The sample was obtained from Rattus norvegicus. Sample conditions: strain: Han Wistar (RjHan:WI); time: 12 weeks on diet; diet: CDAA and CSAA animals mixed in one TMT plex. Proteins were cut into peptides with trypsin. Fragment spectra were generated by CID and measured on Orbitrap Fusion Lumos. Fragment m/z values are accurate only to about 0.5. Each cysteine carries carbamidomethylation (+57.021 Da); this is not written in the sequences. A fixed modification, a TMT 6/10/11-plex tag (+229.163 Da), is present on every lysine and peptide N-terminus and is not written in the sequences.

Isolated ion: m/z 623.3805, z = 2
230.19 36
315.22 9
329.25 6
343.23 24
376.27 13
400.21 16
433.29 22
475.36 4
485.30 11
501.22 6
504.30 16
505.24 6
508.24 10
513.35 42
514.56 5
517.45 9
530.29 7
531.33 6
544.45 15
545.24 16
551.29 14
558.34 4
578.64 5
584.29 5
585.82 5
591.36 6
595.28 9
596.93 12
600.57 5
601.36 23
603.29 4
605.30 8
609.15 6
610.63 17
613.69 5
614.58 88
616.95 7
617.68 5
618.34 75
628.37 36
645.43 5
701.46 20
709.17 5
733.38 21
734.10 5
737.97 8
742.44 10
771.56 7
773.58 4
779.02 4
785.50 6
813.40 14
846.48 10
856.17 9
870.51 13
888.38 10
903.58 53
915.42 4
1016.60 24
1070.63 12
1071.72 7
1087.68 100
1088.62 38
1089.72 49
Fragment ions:
* 315.22 = a1+
* 343.23 = b1+
* 376.27 = y1+
* 400.21 = b2+
* 433.29 = y2+
* 485.30 = a3+
* 504.30 = y3+
* 505.24 = y3+ iso1
* 513.35 = b3+
* 601.36 = y4-NH3+
* 614.58 = precursor-H2O++
* 618.34 = y4+
* 628.37 = b4+
* 733.38 = y5+
* 742.44 = b5+
* 785.50 = a6+
* 813.40 = b6+
* 846.48 = y6+
* 870.51 = b7+
* 903.58 = y7+
Best hit: LGLDNAGK (confidence 0.99)
Modified residues: only the fixed ones | Calculated monoisotopic mass: 1244.7494 Da | Precursor error: -2.4 ppm | Matched intensity: 48% | Bonds covered: 7 of 7 | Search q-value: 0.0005 | Neutral mass: 1244.746 Da